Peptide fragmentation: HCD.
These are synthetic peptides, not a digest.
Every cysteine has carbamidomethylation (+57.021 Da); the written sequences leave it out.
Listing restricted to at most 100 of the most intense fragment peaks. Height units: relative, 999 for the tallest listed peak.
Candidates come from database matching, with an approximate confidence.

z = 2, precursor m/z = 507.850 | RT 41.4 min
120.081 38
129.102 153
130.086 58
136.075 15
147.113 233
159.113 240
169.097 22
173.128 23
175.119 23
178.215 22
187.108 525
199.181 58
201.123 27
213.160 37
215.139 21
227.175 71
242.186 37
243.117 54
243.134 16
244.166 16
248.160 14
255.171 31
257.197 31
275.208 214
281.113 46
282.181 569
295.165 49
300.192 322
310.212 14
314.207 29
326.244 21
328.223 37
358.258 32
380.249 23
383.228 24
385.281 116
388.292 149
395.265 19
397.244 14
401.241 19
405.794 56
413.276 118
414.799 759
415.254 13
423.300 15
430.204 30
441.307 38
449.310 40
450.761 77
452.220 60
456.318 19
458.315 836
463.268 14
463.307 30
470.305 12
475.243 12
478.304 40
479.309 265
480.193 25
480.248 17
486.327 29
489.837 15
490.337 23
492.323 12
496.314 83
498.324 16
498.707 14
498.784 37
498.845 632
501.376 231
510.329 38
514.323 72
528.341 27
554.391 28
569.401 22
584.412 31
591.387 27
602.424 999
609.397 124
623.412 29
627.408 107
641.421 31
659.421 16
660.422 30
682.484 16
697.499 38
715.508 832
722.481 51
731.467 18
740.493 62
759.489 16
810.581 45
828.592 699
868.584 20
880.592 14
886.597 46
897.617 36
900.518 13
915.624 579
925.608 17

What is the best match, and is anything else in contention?
VSLLTIIKK (confidence 99%)

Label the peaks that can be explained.
147.113 y1, 275.208 y2, 388.292 y3, 501.376 y4, 602.424 y5, 715.508 y6, 358.258 y6++, 828.592 y7, 414.799 y7++, 915.624 y8, 458.315 y8++, 187.108 b2, 300.192 b3, 413.276 b4, 514.323 b5, 627.408 b6, 740.493 b7, 868.584 b8, 129.102 y1-H2O, 130.086 y1-NH3, 257.197 y2-H2O, 584.412 y5-H2O, 697.499 y6-H2O, 810.581 y7-H2O, 405.794 y7-H2O++, 897.617 y8-H2O, 449.310 y8-H2O++, 169.097 b2-H2O, 282.181 b3-H2O, 395.265 b4-H2O, 496.314 b5-H2O, 609.397 b6-H2O, 722.481 b7-H2O, 159.113 a2, 385.281 a4, 486.327 a5, 498.845 p-H2O++, 173.128 int SL-CO, 199.181 int LL-CO, 201.123 int SL, 215.139 int LT, 227.175 int LL, 242.186 int IK, 310.212 int LLT-H2O, 314.207 int SLL, 328.223 int LLT, 415.254 int SLLT, 441.307 int LLTI, 456.318 int TIIK

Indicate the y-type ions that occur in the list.
y1, y2, y3, y4, y5, y6, y7 and y8.

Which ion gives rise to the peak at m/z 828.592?
The identity of the m/z 828.592 peak is y7: the last 7 residues (LLTIIKK), charge 1+.